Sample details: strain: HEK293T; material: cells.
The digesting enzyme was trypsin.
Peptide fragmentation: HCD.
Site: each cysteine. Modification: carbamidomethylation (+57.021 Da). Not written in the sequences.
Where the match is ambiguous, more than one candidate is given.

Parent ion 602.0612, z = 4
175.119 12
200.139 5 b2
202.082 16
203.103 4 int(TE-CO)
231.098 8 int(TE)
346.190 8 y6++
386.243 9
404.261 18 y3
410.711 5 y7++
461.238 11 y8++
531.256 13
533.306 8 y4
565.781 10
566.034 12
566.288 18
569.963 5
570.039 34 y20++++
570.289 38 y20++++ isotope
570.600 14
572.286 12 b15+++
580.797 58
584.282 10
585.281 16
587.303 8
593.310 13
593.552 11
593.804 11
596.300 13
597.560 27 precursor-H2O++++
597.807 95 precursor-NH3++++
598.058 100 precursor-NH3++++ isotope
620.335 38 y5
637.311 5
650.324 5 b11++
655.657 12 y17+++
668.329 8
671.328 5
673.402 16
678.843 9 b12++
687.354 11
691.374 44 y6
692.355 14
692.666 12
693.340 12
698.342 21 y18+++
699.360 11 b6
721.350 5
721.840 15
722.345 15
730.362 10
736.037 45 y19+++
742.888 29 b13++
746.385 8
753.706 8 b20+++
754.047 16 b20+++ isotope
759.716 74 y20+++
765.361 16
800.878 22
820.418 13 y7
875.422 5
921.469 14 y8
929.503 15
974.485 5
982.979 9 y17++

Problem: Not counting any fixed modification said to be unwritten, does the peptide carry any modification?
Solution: No, there is none to report.

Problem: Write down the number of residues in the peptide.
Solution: 21 residues in total.

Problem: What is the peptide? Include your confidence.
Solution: KALQEEIDRESGKTEASETRK
Confidence: fairly confident